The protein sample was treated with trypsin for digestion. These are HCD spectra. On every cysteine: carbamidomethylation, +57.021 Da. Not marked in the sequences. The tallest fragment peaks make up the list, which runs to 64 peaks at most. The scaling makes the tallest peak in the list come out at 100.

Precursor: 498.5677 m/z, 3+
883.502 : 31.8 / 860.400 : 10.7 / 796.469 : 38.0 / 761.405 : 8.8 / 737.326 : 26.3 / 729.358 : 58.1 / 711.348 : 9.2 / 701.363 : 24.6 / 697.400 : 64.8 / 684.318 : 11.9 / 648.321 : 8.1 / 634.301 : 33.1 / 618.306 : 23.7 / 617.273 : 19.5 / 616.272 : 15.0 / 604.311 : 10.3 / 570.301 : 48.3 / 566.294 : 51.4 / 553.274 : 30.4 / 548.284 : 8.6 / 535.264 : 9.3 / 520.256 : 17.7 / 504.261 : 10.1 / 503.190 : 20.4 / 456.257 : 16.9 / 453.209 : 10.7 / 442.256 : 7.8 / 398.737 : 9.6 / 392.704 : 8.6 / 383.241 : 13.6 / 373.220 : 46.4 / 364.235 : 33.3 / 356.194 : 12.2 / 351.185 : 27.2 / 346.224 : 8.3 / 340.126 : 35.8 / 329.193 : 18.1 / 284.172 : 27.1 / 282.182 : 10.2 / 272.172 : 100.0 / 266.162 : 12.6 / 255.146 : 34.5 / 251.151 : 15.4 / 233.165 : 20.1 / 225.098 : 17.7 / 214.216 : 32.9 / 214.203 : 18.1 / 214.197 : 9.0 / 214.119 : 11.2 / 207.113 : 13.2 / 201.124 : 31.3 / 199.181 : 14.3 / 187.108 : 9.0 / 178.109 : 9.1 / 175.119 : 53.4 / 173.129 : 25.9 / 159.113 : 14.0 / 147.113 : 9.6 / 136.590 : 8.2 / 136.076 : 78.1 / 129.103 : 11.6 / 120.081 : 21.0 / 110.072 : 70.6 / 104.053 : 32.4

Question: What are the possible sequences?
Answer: LLHSDYMNM(ox)TPR
Posterior probability: 0.95

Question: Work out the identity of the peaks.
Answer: immonium M at 104.053 | immonium H at 110.072 | immonium Y at 136.076 | y2++ at 136.590 | y1 at 175.119 | y3-H2O++ at 178.109 | a2 at 199.181 | internal HS at 225.098 | internal LH at 251.151 | y2-NH3 at 255.146 | y2 at 272.172 | internal HSD at 340.126 | b3-H2O at 346.224 | y3-NH3 at 356.194 | b3 at 364.235 | y3 at 373.220 | internal LHSD at 453.209 | y4-CH4SO at 456.257 | internal HSDY at 503.190 | y4 at 520.256 | b5-H2O at 548.284 | b5 at 566.294 | y5-CH4SO at 570.301 | y5-NH3 at 617.273 | y5 at 634.301 | a6 at 701.363 | b6-H2O at 711.348 | b6 at 729.358 | b7 at 860.400

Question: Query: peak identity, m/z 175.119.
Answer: That's y1 at m/z 175.119, in other words the last residue (R), charge 1+.

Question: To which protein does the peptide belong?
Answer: T-cell-specific surface glycoprotein CD28 (CD28, P10747, Homo sapiens), residues 186 to 197.